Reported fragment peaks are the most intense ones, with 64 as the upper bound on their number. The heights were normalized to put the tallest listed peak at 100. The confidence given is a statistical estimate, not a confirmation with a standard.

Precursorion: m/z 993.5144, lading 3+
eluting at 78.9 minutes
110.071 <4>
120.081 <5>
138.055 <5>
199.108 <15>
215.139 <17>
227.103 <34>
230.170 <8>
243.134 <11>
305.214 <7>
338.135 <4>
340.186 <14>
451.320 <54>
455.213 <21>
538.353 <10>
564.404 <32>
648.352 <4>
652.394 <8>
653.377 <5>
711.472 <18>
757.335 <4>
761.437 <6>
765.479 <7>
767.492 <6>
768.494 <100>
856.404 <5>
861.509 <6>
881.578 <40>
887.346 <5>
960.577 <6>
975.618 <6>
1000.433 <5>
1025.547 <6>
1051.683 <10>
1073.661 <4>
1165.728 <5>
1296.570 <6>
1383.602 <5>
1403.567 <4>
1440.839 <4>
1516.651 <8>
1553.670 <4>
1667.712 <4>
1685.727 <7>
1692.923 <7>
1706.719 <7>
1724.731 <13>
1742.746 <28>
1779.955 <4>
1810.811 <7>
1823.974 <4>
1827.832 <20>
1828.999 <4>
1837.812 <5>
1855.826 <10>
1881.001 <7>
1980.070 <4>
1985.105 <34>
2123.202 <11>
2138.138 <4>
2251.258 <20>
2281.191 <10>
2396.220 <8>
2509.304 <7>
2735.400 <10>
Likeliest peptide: IEPELDGSSAVTSHDSSTNGLIGFIK[TMTpro] (confidence 99%)
Matched intensity: 55% | Backbone bonds with an ion: 15 of 25 | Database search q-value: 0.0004 | Protein match: Glucose-6-phosphate isomerase (Gpi, Q6P6V0) | Location: 525-550 | Organism: Rattus norvegicus | Observed mass: 2977.521 Da | Residues whose order the peaks leave open: I1-E2, E4-S8, S9-A10, H14-D15, S16-T18, G20-L21
Annotated peaks: immonium H at 110.07 | immonium F at 120.08 | int(EP-CO) at 199.11 | a2+ at 215.14 | int(EP) at 227.10 | b2+ at 243.13 | cleaved tag at 305.21 | b3+ at 340.19 | y1+ at 451.32 | int(PELD) at 455.21 | y2+ at 564.40 | y3+ at 711.47 | y4+ at 768.49 | y5+ at 881.58 | y7+ at 1051.68 | y8+ at 1165.73 | y11+ at 1440.84 | y13+ at 1692.92 | y14+ at 1779.96 | y15+ at 1881.00 | y16+ at 1980.07 | y18+ at 2138.14

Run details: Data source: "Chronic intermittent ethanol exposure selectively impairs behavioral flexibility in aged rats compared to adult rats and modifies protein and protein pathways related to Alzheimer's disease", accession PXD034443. Sample species: Rattus norvegicus. Sample conditions: material: hippocampus; time: young adult (8 weeks old at start); tmt mix: ethanol gavage and water gavage rats; fraction: 20. The sample was digested using trypsin. Measurements were performed with Q Exactive HF as the instrument.